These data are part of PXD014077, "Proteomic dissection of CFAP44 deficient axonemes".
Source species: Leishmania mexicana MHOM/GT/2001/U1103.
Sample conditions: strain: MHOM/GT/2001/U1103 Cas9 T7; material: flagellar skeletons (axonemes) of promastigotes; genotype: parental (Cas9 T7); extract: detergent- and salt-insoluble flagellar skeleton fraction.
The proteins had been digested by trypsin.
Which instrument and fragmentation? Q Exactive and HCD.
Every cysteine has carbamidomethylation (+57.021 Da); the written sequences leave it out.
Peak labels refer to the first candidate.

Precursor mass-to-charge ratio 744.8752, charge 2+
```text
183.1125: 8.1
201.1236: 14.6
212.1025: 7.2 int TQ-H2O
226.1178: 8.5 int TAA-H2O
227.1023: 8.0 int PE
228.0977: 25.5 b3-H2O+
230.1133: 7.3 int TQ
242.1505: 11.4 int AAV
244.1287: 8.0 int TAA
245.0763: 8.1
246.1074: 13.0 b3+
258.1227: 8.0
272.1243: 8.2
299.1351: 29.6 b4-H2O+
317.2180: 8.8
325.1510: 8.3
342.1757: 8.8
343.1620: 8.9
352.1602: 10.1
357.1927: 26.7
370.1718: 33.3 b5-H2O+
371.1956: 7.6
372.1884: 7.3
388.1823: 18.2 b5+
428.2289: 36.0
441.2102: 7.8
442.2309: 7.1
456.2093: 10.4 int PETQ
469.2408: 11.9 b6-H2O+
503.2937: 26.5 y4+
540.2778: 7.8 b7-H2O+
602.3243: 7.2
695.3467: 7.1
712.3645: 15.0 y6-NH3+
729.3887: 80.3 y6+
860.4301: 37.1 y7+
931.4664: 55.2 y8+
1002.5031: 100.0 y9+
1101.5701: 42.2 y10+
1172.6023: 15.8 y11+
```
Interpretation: SGTAAVAAMPETQVR
Confidence: firm
PTMs: none | Formula: C61H105N19O22S | Calculated monoisotopic mass: 1487.7402 Da | Intensity explained: 74% | Bonds covered: 8 of 14 | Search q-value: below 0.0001 | From protein: Uncharacterized protein (LMXM_06_1040, E9AKY3) | Protein's organism: Leishmania mexicana | Precursor neutral mass: 1487.736 Da | Residues whose order the peaks leave open: S1-T3, P10-E11, T12-R15